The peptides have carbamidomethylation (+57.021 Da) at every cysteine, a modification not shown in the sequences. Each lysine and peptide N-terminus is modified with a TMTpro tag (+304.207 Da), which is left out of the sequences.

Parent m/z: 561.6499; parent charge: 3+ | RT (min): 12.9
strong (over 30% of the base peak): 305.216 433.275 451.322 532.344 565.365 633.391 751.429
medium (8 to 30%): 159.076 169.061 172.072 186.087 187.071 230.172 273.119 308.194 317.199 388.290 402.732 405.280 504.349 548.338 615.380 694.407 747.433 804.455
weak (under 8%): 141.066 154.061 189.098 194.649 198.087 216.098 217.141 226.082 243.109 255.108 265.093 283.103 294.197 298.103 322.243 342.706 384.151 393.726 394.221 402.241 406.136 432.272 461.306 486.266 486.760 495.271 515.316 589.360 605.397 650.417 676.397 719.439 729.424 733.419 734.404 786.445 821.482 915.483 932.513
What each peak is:
  159.076 int. GE-28
  169.061 int. GE-18
  172.072 int. NG
  186.087 int. GQ
  187.071 int. GE
  198.087 int. TN-18
  216.098 int. TN
  243.109 int. GQG
  255.108 int. TNG-18
  273.119 int. TNG
  305.216 whole tag
  405.280 a1
  433.275 b1
  451.322 y1
  504.349 a2
  515.316 b2-17
  532.344 b2
  548.338 y2-17
  565.365 y2
  605.397 a3
  615.380 b3-18
  633.391 b3
  676.397 y3-18
  694.407 y3
  719.439 a4
  729.424 b4-18
  733.419 y4-18
  734.404 y4-17
  747.433 b4
  751.429 y4
  786.445 b5-18
  804.455 b5
  915.483 b6-17
  932.513 b6
Top candidate: QVTNGQGENK
How sure: 99%
PTMs: only the fixed ones
Elemental formula: C58[13C]14H121N17[15N]4O24
Theoretical neutral mass: 1681.9244 Da
Precursor error: +2.0 ppm
Explained intensity: 75%
Bond coverage: 9 of 9
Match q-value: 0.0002
Organism: Homo sapiens
Measured neutral mass: 1681.928 Da
Residues whose order the peaks leave open: none

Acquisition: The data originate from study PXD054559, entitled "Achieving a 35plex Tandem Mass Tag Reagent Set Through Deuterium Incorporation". The sample material stems from Homo sapiens. Conditions of this sample: material: cells. The digesting enzyme was trypsin. Precursors were fragmented using HCD.